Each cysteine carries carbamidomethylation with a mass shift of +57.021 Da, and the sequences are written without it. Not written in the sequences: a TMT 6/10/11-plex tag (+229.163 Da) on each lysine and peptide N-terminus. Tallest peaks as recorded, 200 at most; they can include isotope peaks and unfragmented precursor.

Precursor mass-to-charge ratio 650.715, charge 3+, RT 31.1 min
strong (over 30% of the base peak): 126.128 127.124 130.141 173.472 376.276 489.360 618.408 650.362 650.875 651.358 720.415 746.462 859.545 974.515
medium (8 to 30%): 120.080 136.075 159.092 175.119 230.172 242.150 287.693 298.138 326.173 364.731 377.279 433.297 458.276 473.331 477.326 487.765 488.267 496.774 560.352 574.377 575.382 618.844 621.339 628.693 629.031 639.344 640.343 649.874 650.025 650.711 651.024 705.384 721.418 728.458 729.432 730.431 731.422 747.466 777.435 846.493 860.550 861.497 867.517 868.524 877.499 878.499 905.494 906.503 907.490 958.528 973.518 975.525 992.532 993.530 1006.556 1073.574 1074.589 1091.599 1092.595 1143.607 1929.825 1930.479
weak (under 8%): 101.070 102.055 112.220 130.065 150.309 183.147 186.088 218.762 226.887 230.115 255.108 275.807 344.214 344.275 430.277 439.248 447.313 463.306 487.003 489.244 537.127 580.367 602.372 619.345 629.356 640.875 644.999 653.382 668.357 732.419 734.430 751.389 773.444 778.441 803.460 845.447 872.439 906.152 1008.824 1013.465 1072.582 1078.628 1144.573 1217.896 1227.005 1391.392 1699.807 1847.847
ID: EVYVGQSVIQELK 99%
Modified residues: only the fixed ones | Formula: C83[13C]8H150N18[15N]2O26 | Monoisotopic mass: 1949.1239 Da | Bond coverage: 10 of 12 | Neutral mass: 1949.123 Da | Order not fixed by the main ion series: E1-Y3
Peak labels:
101.07	imm(Q)
102.06	imm(E)
126.13	reporter ion
127.12	reporter ion
130.14	reporter ion
136.08	imm(Y)
230.17	cleaved tag
364.73	y4-H2O++
376.28	y1
377.28	y1 isotope
430.28	y5++
489.36	y2
618.41	y3
621.34	b3
650.71	prec+++
720.42	b4
721.42	b4 isotope
728.46	y4-H2O
729.43	y4-NH3
746.46	y4
747.47	y4 isotope
777.44	b5
778.44	b5 isotope
859.55	y5
860.55	y5 isotope
877.50	a6
878.50	a6 isotope
905.49	b6
906.50	b6 isotope
974.52	b7-H2O
975.53	b7-H2O isotope
992.53	b7
993.53	b7 isotope
1073.57	b8-H2O
1091.60	b8
1092.60	b8 isotope

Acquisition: Sample source (organism): Chlamydomonas reinhardtii. Protease: trypsin. Tandem mass spectra were obtained on Orbitrap Fusion by means of HCD fragmentation.